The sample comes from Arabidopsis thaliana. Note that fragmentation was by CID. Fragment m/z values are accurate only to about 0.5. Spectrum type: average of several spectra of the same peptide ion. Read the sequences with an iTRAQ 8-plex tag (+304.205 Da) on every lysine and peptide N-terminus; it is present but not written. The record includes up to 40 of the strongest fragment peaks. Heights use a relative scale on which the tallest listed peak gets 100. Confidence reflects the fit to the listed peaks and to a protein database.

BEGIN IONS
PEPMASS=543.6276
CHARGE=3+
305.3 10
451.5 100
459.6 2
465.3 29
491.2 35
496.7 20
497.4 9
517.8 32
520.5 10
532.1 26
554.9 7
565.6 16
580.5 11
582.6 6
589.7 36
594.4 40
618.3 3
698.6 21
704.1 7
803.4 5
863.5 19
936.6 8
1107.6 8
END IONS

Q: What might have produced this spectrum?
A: WWWEDAK
Estimated probability: 99%

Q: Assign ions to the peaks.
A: y1 = 451.5, b1 = 491.2, b3 = 863.5, b4 2+ = 496.7, b5 = 1107.6, b6 2+ = 589.7

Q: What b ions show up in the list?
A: b1, b3, b4, b5 and b6.